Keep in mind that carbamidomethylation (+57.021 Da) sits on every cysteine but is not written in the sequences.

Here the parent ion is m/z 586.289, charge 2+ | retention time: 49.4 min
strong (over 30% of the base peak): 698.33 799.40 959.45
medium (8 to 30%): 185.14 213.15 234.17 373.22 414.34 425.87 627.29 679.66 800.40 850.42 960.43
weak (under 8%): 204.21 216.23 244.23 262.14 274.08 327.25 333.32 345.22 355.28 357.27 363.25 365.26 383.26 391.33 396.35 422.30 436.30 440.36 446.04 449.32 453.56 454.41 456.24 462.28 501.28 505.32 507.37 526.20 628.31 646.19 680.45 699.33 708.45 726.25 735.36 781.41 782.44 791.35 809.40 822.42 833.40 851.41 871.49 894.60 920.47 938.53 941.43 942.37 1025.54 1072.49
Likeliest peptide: VLCTATYESK
Chance of being right: 99%
Runners-up: n/a
Calculated mass: 1170.5591 Da
Explained intensity: 66%
Bonds covered: 9 of 9
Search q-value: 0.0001
Source protein: Ribonuclease PH (rph, Q6MJR9)
Protein positions: 37-46
Organism: Bdellovibrio bacteriovorus
Order not fixed by the main ion series: none
Ion assignments: a2 at 185.14, b2 at 213.15, y2 at 234.17, y3 at 363.25, b3 at 373.22, b4-H2O at 456.24, y4 at 526.20, y5 at 627.29, y6 at 698.33, y6 iso1 at 699.33, b7-H2O at 791.35, y7 at 799.40, y7 iso1 at 800.40, b7 at 809.40, b8-H2O at 920.47, b8 at 938.53, y8-H2O at 941.43, y8 at 959.45, y8 iso1 at 960.43, b9 at 1025.54, y9 at 1072.49

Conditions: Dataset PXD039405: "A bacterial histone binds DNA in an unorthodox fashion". Recorded for this sample: organism: Bdellovibrio bacteriovorus; material: cells; extract: sucrose gradient top fraction (soluble cytosolic proteins); method: LTQ Orbitrap Velos, CID, 120 min stepped gradient. Proteolysis was carried out with trypsin. The technique used to fragment the peptides was CID. Fragment masses are of low resolution, good to about 0.5 m/z.